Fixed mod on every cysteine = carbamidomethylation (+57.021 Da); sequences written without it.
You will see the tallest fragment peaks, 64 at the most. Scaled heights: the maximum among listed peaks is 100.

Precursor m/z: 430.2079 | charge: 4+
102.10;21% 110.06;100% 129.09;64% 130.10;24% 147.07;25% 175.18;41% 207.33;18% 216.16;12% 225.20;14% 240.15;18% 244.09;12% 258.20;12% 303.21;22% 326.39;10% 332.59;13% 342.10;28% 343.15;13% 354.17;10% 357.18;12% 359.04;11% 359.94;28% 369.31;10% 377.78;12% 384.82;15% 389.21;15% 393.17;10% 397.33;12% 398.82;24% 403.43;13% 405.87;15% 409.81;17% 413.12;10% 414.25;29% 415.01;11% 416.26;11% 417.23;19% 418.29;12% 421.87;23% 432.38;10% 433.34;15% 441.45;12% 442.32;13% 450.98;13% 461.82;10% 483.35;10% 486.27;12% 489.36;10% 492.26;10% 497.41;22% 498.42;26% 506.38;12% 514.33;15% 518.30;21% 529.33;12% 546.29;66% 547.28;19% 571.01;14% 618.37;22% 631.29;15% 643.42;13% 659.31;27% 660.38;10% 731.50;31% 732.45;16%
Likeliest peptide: RMEELHSQEM[Oxidation]QKR (99%)
Monoisotopic mass: 1716.8036 Da; From protein: Splicing factor, proline- and glutamine-rich (Sfpq, Q8VIJ6); Position in protein: 540-552; Precursor neutral mass: 1716.802 Da; Order not shown by the fragments: R1-E3, M10-Q11
Ion assignments: H immonium = 110.06, a1 = 129.09, y1 = 175.18, y2 = 303.21, a3 = 389.21, b6^2+ = 398.82, y3-17 = 414.25, b3 = 417.23, b7^2+ = 442.32, y7^2+ = 461.82, b8^2+ = 506.38, b4 = 546.29, b4 isotope = 547.28, b9^2+ = 571.01, b5 = 659.31, b5 isotope = 660.38

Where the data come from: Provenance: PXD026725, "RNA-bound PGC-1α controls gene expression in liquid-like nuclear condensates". Species sampled: Mus musculus. Proteolysis was carried out with trypsin. Expect fragment mass errors of up to 0.5 m/z.